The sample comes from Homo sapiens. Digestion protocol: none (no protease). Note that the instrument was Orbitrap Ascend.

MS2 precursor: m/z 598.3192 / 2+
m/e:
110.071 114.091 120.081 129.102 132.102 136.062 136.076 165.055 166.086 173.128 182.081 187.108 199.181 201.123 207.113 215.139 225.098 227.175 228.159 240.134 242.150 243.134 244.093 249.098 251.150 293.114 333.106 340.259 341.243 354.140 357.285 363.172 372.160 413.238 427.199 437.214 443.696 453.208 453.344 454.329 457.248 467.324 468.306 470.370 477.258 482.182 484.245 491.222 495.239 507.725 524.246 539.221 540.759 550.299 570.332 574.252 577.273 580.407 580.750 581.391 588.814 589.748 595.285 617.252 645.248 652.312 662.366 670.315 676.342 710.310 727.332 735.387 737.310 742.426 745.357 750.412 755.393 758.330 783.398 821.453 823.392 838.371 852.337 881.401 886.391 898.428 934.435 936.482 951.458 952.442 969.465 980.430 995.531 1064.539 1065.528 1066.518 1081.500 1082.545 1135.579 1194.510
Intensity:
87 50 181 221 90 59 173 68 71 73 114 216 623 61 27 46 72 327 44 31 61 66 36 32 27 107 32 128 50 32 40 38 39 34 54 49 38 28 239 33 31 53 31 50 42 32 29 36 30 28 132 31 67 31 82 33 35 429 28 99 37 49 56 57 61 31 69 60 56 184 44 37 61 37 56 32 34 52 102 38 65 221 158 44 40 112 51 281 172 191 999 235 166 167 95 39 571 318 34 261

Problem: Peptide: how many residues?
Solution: Length: 11 residues.

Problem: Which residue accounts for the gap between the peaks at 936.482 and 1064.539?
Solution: Difference 128.057, in line with glutamine (Q) (residue mass 128.059).

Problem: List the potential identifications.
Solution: ILADLHSADQL
P(correct): 0.99
Next best: none found

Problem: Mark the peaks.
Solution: 110.071 immonium H, 114.091 y1-H2O, 132.102 y1, 199.181 a2, 227.175 b2, 242.150 y2-H2O, 243.134 y2-NH3, 413.238 b4, 437.214 int. ADLH, 453.208 int. DLHS, 652.312 y6-H2O, 670.315 y6, 750.412 b7, 783.398 y7, 821.453 b8, 881.401 y8-NH3, 898.428 y8, 936.482 b9, 951.458 y9-H2O, 952.442 y9-NH3, 969.465 y9, 1064.539 b10, 1065.528 y10-NH3, 1082.545 y10

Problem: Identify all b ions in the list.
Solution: b2, b4, b7, b8, b9 and b10.

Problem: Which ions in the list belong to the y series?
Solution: y1, y6, y7, y8, y9 and y10.

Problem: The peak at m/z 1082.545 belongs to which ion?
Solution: What appears at m/z 1082.545 is y10, namely the last 10 residues (LADLHSADQL), charge 1+.